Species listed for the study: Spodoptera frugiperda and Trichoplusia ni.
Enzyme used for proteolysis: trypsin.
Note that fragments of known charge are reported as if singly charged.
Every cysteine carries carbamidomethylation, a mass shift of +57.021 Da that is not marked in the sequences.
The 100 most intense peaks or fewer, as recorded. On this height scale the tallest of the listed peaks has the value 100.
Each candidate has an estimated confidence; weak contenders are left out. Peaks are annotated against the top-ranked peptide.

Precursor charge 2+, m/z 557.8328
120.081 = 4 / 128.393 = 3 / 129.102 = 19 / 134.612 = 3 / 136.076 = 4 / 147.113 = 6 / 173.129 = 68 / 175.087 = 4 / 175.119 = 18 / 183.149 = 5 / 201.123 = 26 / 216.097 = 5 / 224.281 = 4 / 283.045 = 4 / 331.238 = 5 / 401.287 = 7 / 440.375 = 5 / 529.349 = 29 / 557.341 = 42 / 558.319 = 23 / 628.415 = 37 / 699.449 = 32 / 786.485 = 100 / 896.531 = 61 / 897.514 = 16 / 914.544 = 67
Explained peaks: y1 +R at 175.119, y3 +LL at 401.287, y4 +Q at 529.349, y5 +V at 628.415, y6 +A at 699.449, y7 +S at 786.485, y8 +Q at 914.544, b2 +SL at 201.123, y8-H2O at 896.531, y8-NH3 at 897.514, a2 at 173.129, QS internal at 216.097
Proposed peptides:
  SLQSAVQLLR: secure
Molecular formula: C48H87N15O15
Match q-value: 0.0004